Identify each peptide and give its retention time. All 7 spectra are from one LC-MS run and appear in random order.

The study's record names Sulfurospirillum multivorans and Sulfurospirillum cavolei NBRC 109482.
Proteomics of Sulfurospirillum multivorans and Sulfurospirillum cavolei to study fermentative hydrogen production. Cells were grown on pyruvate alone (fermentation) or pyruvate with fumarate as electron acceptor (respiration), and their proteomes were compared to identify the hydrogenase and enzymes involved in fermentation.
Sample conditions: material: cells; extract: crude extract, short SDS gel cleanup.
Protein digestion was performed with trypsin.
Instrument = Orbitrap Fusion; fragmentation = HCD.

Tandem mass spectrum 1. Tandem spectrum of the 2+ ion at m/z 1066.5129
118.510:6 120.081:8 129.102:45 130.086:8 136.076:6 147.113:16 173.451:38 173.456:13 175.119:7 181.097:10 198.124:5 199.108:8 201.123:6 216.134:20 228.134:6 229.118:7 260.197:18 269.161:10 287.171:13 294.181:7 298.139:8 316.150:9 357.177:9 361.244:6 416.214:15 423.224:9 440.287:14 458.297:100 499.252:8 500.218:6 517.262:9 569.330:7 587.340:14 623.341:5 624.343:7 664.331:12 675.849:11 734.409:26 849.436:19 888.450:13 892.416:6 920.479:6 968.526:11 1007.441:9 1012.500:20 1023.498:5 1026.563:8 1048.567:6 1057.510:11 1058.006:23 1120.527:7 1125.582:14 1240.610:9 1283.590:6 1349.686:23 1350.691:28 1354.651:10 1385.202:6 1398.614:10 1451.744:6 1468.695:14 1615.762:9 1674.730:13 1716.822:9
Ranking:
- SKAETFNNDLYDFEPTLK: confident
Assignments:
118.510 6 ?
120.081 8 Imm-F
129.102 45 y(1)-H2O+
130.086 8 y(1)-NH3+
136.076 6 Imm-Y
147.113 16 y(1)+
173.451 38 ?
173.456 13 ?
175.119 7 ?
181.097 10 ?
198.124 5 b(2)-H2O+
199.108 8 b(2)-NH3+
201.123 6 int DL-CO
216.134 20 b(2)+
228.134 6 ?
229.118 7 int DL
260.197 18 y(2)+
269.161 10 b(3)-H2O+
287.171 13 b(3)+
294.181 7 ?
298.139 8 ?
316.150 9 ?
357.177 9 ?
361.244 6 y(3)+
416.214 15 b(4)+
423.224 9 ?
440.287 14 y(4)-H2O+
458.297 100 y(4)+
499.252 8 b(5)-H2O+
500.218 6 ?
517.262 9 b(5)+
569.330 7 y(5)-H2O+
587.340 14 y(5)+
623.341 5 ?
624.343 7 ?
664.331 12 b(6)+
675.849 11 ?
734.409 26 y(6)+
849.436 19 y(7)+
888.450 13 ?
892.416 6 b(8)+
920.479 6 ?
968.526 11 ?
1007.441 9 b(9)+
1012.500 20 y(8)+
1023.498 5 ?
1026.563 8 ?
1048.567 6 ?
1057.510 11 p-H2O++
1058.006 23 p-NH3++
1120.527 7 b(10)+
1125.582 14 y(9)+
1240.610 9 y(10)+
1283.590 6 b(11)+
1349.686 23 ?
1350.691 28 ?
1354.651 10 y(11)+
1385.202 6 ?
1398.614 10 b(12)+
1451.744 6 ?
1468.695 14 y(12)+
1615.762 9 y(13)+
1674.730 13 b(14)+
1716.822 9 y(14)+
Elution time: 58.0 minutes

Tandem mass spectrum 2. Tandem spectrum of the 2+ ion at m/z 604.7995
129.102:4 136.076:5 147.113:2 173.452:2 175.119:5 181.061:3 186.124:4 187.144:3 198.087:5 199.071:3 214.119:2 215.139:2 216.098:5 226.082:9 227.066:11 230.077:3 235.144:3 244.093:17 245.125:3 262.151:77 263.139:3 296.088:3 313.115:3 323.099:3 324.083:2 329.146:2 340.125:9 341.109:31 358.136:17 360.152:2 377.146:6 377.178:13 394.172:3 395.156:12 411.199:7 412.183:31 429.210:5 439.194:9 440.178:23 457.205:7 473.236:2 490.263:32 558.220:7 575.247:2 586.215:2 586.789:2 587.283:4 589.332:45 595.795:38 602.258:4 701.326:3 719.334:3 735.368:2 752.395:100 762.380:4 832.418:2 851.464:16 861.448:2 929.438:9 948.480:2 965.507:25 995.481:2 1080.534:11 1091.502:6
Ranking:
- QDNVYVLDSR: confident
Assignments:
129.102 4 ?
136.076 5 Imm-Y
147.113 2 ?
173.452 2 ?
175.119 5 y(1)+
181.061 3 ?
186.124 4 int NV-CO
187.144 3 ?
198.087 5 ?
199.071 3 ?
214.119 2 int NV
215.139 2 ?
216.098 5 a(2)+
226.082 9 b(2)-H2O+
227.066 11 b(2)-NH3+
230.077 3 int DN
235.144 3 int VY-CO
244.093 17 b(2)+
245.125 3 y(2)-NH3+
262.151 77 y(2)+
263.139 3 int VY
296.088 3 ?
313.115 3 ?
323.099 3 ?
324.083 2 ?
329.146 2 int DNV
340.125 9 b(3)-H2O+
341.109 31 b(3)-NH3+
358.136 17 b(3)+
360.152 2 y(3)-NH3+
377.146 6 ?
377.178 13 y(3)+
394.172 3 ?
395.156 12 ?
411.199 7 ?
412.183 31 ?
429.210 5 a(4)+
439.194 9 b(4)-H2O+
440.178 23 b(4)-NH3+
457.205 7 b(4)+
473.236 2 y(4)-NH3+
490.263 32 y(4)+
558.220 7 ?
575.247 2 ?
586.215 2 ?
586.789 2 ?
587.283 4 ?
589.332 45 y(5)+
595.795 38 p-H2O++
602.258 4 b(5)-H2O+
701.326 3 b(6)-H2O+
719.334 3 b(6)+
735.368 2 y(6)-NH3+
752.395 100 y(6)+
762.380 4 ?
832.418 2 b(7)+
851.464 16 y(7)+
861.448 2 ?
929.438 9 b(8)-H2O+
948.480 2 y(8)-NH3+
965.507 25 y(8)+
995.481 2 ?
1080.534 11 y(9)+
1091.502 6 ?
Elution time: 37.1 minutes

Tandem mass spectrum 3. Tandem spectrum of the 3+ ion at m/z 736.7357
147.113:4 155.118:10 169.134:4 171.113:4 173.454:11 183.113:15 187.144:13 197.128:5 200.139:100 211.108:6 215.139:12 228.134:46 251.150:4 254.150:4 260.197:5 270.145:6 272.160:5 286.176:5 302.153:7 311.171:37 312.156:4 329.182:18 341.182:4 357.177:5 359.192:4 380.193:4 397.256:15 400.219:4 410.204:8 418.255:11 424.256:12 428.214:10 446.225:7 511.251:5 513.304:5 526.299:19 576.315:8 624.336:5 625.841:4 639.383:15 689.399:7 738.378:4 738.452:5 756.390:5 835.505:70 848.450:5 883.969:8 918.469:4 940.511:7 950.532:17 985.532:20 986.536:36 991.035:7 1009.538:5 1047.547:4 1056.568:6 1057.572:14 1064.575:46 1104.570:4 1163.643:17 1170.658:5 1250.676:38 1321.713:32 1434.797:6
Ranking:
- NLTLASSSLASVNDPVIEHIK: confident
Assignments:
147.113 4 y(1)+
155.118 10 ?
169.134 4 int PV-CO
171.113 4 ?
173.454 11 ?
183.113 15 ?
187.144 13 int LT-CO
197.128 5 int PV
200.139 100 a(2)+
211.108 6 b(2)-NH3+
215.139 12 int LT
228.134 46 b(2)+
251.150 4 int HI
254.150 4 int LAS-H2O
260.197 5 y(2)+
270.145 6 ?
272.160 5 int LAS
286.176 5 int TLA
302.153 7 ?
311.171 37 b(3)-H2O+
312.156 4 b(3)-NH3+
329.182 18 b(3)+
341.182 4 ?
357.177 5 ?
359.192 4 int LASS
380.193 4 int IEH
397.256 15 y(3)+
400.219 4 ?
410.204 8 ?
418.255 11 y(7)++
424.256 12 b(4)-H2O+
428.214 10 ?
446.225 7 ?
511.251 5 ?
513.304 5 b(5)+
526.299 19 y(4)+
576.315 8 int PVIEH
624.336 5 ?
625.841 4 y(11)++
639.383 15 y(5)+
689.399 7 int PVIEHI
738.378 4 ?
738.452 5 y(6)+
756.390 5 b(8)-H2O+
835.505 70 y(7)+
848.450 5 y(16)++
883.969 8 y(17)++
918.469 4 ?
940.511 7 y(18)++
950.532 17 y(8)+
985.532 20 ?
986.536 36 ?
991.035 7 y(19)++
1009.538 5 ?
1047.547 4 y(9)-NH3+
1056.568 6 ?
1057.572 14 ?
1064.575 46 y(9)+
1104.570 4 ?
1163.643 17 y(10)+
1170.658 5 ?
1250.676 38 y(11)+
1321.713 32 y(12)+
1434.797 6 y(13)+
Elution time: 60.1 minutes

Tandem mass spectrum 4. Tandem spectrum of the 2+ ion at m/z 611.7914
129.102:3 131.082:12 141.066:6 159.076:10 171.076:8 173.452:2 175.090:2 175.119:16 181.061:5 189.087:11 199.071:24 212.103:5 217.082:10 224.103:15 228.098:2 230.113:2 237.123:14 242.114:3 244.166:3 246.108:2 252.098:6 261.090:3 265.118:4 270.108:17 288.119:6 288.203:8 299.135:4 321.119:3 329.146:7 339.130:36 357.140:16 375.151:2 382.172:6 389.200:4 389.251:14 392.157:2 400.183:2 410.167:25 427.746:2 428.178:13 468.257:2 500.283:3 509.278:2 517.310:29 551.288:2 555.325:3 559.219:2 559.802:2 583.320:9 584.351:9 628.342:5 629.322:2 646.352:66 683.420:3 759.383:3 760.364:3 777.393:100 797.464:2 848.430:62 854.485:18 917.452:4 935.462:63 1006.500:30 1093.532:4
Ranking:
- ESASAMEQTIR: confident
Assignments:
129.102 3 ?
131.082 12 int SA-CO
141.066 6 int SA-H2O
159.076 10 int SA
171.076 8 ?
173.452 2 ?
175.090 2 ?
175.119 16 y(1)+
181.061 5 ?
189.087 11 a(2)+
199.071 24 b(2)-H2O+
212.103 5 int QT-H2O
217.082 10 b(2)+
224.103 15 ?
228.098 2 int SAS-H2O
230.113 2 int QT
237.123 14 ?
242.114 3 ?
244.166 3 ?
246.108 2 int SAS
252.098 6 ?
261.090 3 int ME
265.118 4 ?
270.108 17 b(3)-H2O+
288.119 6 b(3)+
288.203 8 y(2)+
299.135 4 ?
321.119 3 ?
329.146 7 ?
339.130 36 ?
357.140 16 b(4)-H2O+
375.151 2 b(4)+
382.172 6 ?
389.200 4 y(6)++
389.251 14 y(3)+
392.157 2 ?
400.183 2 ?
410.167 25 ?
427.746 2 ?
428.178 13 b(5)-H2O+
468.257 2 ?
500.283 3 y(4)-NH3+
509.278 2 ?
517.310 29 y(4)+
551.288 2 ?
555.325 3 ?
559.219 2 b(6)-H2O+
559.802 2 ?
583.320 9 ?
584.351 9 ?
628.342 5 y(5)-H2O+
629.322 2 y(5)-NH3+
646.352 66 y(5)+
683.420 3 ?
759.383 3 y(6)-H2O+
760.364 3 y(6)-NH3+
777.393 100 y(6)+
797.464 2 ?
848.430 62 y(7)+
854.485 18 ?
917.452 4 y(8)-H2O+
935.462 63 y(8)+
1006.500 30 y(9)+
1093.532 4 y(10)+
Elution time: 29.1 minutes

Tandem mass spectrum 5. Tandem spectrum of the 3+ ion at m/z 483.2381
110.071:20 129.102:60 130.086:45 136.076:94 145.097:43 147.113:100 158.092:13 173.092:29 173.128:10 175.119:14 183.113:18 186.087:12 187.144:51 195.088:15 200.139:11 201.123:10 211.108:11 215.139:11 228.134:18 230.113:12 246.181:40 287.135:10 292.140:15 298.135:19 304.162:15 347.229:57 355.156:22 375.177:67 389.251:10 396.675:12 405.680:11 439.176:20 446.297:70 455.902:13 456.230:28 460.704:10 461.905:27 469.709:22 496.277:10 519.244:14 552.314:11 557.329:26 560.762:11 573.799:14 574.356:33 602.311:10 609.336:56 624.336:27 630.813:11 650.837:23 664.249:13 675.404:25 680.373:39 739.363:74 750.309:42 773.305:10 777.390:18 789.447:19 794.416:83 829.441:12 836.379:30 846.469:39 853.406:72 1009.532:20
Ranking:
- M[Oxidation]PGHYGNTQVTVK: confident
Assignments:
110.071 20 Imm-H
129.102 60 y(1)-H2O+
130.086 45 y(1)-NH3+
136.076 94 Imm-Y
145.097 43 ?
147.113 100 y(1)+
158.092 13 ?
173.092 29 ?
173.128 10 ?
175.119 14 ?
183.113 18 ?
186.087 12 ?
187.144 51 ?
195.088 15 ?
200.139 11 ?
201.123 10 ?
211.108 11 ?
215.139 11 y(4)-NH3++
228.134 18 ?
230.113 12 ?
246.181 40 y(2)+
287.135 10 ?
292.140 15 int PGH
298.135 19 ?
304.162 15 ?
347.229 57 y(3)+
355.156 22 ?
375.177 67 b(4)-CH4SO+
389.251 10 ?
396.675 12 ?
405.680 11 ?
439.176 20 b(4)+
446.297 70 y(4)+
455.902 13 ?
456.230 28 ?
460.704 10 ?
461.905 27 p-CH4SO+++
469.709 22 ?
496.277 10 ?
519.244 14 ?
552.314 11 ?
557.329 26 y(5)-NH3+
560.762 11 ?
573.799 14 y(10)++
574.356 33 y(5)+
602.311 10 y(11)++
609.336 56 ?
624.336 27 ?
630.813 11 ?
650.837 23 y(12)++
664.249 13 ?
675.404 25 y(6)+
680.373 39 ?
739.363 74 ?
750.309 42 ?
773.305 10 b(7)+
777.390 18 ?
789.447 19 y(7)+
794.416 83 ?
829.441 12 y(8)-NH3+
836.379 30 ?
846.469 39 y(8)+
853.406 72 ?
1009.532 20 y(9)+
Probably mixed in: TANAGYLTR, 2+, precursor 483.75. Ions: 173.092 -> b(2)+, 175.119 -> y(1)+, 287.135 -> b(3)+, 389.251 -> y(3)+, 552.314 -> y(4)+, 609.336 -> y(5)+, 680.373 -> y(6)+, 794.416 -> y(7)+
Elution time: 23.0 minutes

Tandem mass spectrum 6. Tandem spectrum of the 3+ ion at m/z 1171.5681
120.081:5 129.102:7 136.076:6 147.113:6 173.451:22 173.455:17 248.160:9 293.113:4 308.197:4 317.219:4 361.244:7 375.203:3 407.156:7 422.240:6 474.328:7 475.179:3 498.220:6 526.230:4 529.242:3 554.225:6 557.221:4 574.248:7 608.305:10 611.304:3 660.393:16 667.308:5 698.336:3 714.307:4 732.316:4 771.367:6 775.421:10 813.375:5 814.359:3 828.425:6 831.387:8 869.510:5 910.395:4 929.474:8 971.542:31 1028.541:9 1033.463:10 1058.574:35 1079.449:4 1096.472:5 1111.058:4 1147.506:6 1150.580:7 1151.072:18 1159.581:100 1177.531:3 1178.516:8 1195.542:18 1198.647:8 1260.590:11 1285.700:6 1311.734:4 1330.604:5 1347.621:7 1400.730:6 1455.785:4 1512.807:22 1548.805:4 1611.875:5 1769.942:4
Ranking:
- YENFIGGEWVPPLNGEYFDNLSPVDGELLTK: confident
Assignments:
120.081 5 Imm-F
129.102 7 y(1)-H2O+
136.076 6 Imm-Y
147.113 6 y(1)+
173.451 22 ?
173.455 17 ?
248.160 9 y(2)+
293.113 4 b(2)+
308.197 4 int PPL
317.219 4 ?
361.244 7 y(3)+
375.203 3 int NFI
407.156 7 b(3)+
422.240 6 int PPLN
474.328 7 y(4)+
475.179 3 ?
498.220 6 int PVDGE
526.230 4 a(4)+
529.242 3 ?
554.225 6 b(4)+
557.221 4 ?
574.248 7 ?
608.305 10 int PPLNGE
611.304 3 int PVDGEL
660.393 16 y(6)+
667.308 5 b(5)+
698.336 3 ?
714.307 4 ?
732.316 4 ?
771.367 6 ?
775.421 10 y(7)+
813.375 5 ?
814.359 3 ?
828.425 6 ?
831.387 8 ?
869.510 5 ?
910.395 4 b(8)+
929.474 8 ?
971.542 31 y(9)+
1028.541 9 ?
1033.463 10 ?
1058.574 35 y(10)+
1079.449 4 b(9)-NH3+
1096.472 5 b(9)+
1111.058 4 y(20)++
1147.506 6 ?
1150.580 7 y(21)-H2O++
1151.072 18 y(21)-NH3++
1159.581 100 y(21)++
1177.531 3 b(10)-H2O+
1178.516 8 b(10)-NH3+
1195.542 18 b(10)+
1198.647 8 ?
1260.590 11 ?
1285.700 6 y(12)+
1311.734 4 ?
1330.604 5 ?
1347.621 7 ?
1400.730 6 y(13)+
1455.785 4 ?
1512.807 22 ?
1548.805 4 ?
1611.875 5 ?
1769.942 4 ?
Probably mixed in: ASSDNVSAVGGSLGIVTGQYYGLK, 2+, precursor 1172.09. Ions: 317.219 -> y(3)+, 475.179 -> b(5)+, 574.248 -> b(6)+, 732.316 -> b(8)+, 828.425 -> y(7)+, 831.387 -> b(9)+, 929.474 -> y(8)+, 1028.541 -> y(9)+, 1198.647 -> y(11)+, 1311.734 -> y(12)+, 1455.785 -> y(14)+, 1512.807 -> y(15)+, 1611.875 -> y(16)+, 1769.942 -> y(18)+
Elution time: 96.0 minutes

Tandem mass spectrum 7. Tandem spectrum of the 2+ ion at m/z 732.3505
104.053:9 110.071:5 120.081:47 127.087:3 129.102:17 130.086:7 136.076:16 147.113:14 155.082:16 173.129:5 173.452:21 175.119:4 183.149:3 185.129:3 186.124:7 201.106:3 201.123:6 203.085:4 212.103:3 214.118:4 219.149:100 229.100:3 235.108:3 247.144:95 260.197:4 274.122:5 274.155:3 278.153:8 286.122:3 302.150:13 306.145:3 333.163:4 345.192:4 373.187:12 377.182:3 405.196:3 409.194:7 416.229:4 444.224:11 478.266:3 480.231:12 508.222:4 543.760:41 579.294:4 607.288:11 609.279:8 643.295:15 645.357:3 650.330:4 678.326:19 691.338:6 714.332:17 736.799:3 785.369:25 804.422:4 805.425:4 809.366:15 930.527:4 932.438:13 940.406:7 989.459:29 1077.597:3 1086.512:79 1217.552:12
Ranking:
- FVMPGFAAYAMMK: confident
Assignments:
104.053 9 Imm-M
110.071 5 ?
120.081 47 Imm-F
127.087 3 int PG-CO
129.102 17 y(1)-H2O+
130.086 7 y(1)-NH3+
136.076 16 Imm-Y
147.113 14 y(1)+
155.082 16 int PG
173.129 5 ?
173.452 21 ?
175.119 4 ?
183.149 3 ?
185.129 3 ?
186.124 7 ?
201.106 3 int MP-CO
201.123 6 ?
203.085 4 int AM
212.103 3 ?
214.118 4 ?
219.149 100 a(2)+
229.100 3 int MP
235.108 3 int AY
247.144 95 b(2)+
260.197 4 ?
274.122 5 ?
274.155 3 ?
278.153 8 y(2)+
286.122 3 int MPG
302.150 13 int PGF
306.145 3 int AAY
333.163 4 ?
345.192 4 ?
373.187 12 int PGFA
377.182 3 int AAYA
405.196 3 ?
409.194 7 y(3)+
416.229 4 ?
444.224 11 int PGFAA
478.266 3 ?
480.231 12 y(4)+
508.222 4 ?
543.760 41 y(10)++
579.294 4 ?
607.288 11 int PGFAAY
609.279 8 y(11)++
643.295 15 y(5)+
645.357 3 ?
650.330 4 ?
678.326 19 ?
691.338 6 ?
714.332 17 y(6)+
736.799 3 ?
785.369 25 y(7)+
804.422 4 ?
805.425 4 ?
809.366 15 ?
930.527 4 ?
932.438 13 y(8)+
940.406 7 ?
989.459 29 y(9)+
1077.597 3 ?
1086.512 79 y(10)+
1217.552 12 y(11)+
Elution time: 76.0 minutes